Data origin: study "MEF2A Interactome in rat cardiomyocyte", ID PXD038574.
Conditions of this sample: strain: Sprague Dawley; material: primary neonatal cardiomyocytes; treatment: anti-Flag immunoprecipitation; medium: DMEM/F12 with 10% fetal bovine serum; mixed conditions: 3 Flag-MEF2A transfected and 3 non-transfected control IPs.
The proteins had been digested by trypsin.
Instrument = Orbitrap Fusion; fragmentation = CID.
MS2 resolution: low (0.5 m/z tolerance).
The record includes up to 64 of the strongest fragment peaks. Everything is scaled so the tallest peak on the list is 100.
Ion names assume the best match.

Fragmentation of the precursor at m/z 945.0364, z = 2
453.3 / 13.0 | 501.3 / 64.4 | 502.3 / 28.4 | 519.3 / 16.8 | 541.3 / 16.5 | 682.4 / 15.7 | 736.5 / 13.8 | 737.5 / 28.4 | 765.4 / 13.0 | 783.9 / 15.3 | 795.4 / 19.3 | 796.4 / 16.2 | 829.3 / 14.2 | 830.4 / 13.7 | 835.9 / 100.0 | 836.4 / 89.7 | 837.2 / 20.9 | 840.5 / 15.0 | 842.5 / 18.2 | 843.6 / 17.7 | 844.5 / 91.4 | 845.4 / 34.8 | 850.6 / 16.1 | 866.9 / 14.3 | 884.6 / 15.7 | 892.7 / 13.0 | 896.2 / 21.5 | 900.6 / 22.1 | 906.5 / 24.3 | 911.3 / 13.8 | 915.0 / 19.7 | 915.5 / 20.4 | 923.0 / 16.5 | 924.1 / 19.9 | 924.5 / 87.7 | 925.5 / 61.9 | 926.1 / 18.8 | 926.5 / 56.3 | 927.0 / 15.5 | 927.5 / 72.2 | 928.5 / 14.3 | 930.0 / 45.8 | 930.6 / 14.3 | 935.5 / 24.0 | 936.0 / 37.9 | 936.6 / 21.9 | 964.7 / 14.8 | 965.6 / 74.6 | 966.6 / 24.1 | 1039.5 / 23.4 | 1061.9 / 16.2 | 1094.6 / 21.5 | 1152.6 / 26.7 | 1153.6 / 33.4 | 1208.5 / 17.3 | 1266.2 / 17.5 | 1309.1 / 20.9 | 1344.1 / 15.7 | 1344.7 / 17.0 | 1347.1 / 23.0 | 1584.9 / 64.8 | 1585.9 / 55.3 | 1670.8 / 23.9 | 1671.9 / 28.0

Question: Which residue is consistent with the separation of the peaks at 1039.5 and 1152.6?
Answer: Difference 113.1, in line with leucine or isoleucine (L/I) (residue mass 113.1).

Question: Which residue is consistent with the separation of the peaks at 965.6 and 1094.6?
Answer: For a gap of 129.0, the match is glutamate (E), with residue mass 129.0.

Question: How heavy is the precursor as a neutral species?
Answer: 1888.058 Da, from (m/z − 1.00728) × 2.

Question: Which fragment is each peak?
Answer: {"y4-H2O": 501.3, "y4-H2O isotope": 502.3, "y4": 519.3, "y5": 682.4, "b1": 737.5, "y6": 795.4, "b2": 850.6, "y7-H2O": 906.5, "y7": 924.5, "y7 isotope": 925.5, "precursor-H2O++": 936.0, "b3": 965.6, "b3 isotope": 966.6, "y8": 1039.5, "b4": 1094.6, "y9": 1152.6}

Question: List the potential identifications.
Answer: [iTRAQ8plex]-K[iTRAQ8plex]LDELYGTWR (prob. 99%)

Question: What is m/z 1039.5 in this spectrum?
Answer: You are looking at y8 at m/z 1039.5, which corresponds to the last 8 residues (DELYGTWR), charge 1+.